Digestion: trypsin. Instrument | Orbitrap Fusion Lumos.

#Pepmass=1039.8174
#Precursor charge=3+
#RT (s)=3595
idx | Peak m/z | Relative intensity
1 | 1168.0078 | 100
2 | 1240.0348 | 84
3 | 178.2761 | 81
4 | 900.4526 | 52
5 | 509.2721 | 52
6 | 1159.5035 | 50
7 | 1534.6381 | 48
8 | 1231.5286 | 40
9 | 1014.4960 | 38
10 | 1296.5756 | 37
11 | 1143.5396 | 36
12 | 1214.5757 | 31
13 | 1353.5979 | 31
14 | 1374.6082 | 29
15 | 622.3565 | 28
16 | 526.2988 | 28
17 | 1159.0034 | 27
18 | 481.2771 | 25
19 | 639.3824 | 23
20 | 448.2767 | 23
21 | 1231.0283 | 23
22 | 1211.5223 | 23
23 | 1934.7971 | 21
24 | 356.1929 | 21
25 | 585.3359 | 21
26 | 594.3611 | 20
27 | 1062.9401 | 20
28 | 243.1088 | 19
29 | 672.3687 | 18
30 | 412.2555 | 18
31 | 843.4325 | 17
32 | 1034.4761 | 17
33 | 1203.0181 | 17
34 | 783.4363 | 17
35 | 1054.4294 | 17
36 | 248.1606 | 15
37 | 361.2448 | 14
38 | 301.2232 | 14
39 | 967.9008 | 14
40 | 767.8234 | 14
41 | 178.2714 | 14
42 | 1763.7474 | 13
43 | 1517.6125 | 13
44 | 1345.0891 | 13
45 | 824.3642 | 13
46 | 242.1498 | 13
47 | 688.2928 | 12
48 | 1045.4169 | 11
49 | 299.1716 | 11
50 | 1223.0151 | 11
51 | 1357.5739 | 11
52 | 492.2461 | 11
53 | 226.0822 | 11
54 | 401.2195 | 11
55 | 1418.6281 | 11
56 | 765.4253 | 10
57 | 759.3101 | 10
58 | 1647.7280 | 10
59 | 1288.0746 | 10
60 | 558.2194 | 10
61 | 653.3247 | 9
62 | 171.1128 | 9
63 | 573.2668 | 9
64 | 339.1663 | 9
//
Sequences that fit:
- IGIQNLGSPLW(kyn)GDDIC(cam)C(cam)AENGGNSHSLTK: probable
Modifications: oxidation to kynurenine on W11, carbamidomethylation on C16 and carbamidomethylation on C17; Chemical formula: C129H205N39O47S2; Mass error: +0.4 ppm; Backbone bonds with an ion: 21 of 28; Observed mass: 3116.430 Da
Fragment annotation:
171.11	b2+
242.15	internal IQ
243.11	internal QN
248.16	y2+
299.17	internal GIQ
356.19	internal IQN
361.24	y3+
401.22	internal PLW(kyn)
412.26	b4+
448.28	y4+
509.27	b5-NH3+
526.30	b5+
573.27	internal PLW(kyn)GD
585.34	y5+
622.36	b6-NH3+
639.38	b6+
672.37	y6+
688.29	internal PLW(kyn)GDD
759.31	y14-NH3++
765.43	b8-H2O+
767.82	y14++
783.44	b8+
824.36	y15++
843.43	y8+
900.45	y9+
967.90	y18++
1014.50	y10+
1054.43	y19-NH3++
1062.94	y19++
1143.54	y11+
1159.00	y21-H2O++
1159.50	y21-NH3++
1168.01	y21++
1203.02	y22-NH3++
1211.52	y22++
1214.58	y12+
1231.03	y23-H2O++
1231.53	y23-NH3++
1240.03	y23++
1288.07	y24-NH3++
1296.58	y24++
1345.09	y25-NH3++
1353.60	y25++
1357.57	y13-NH3+
1374.61	y13+
1517.61	y14-NH3+
1534.64	y14+
1647.73	y15+
1934.80	y18+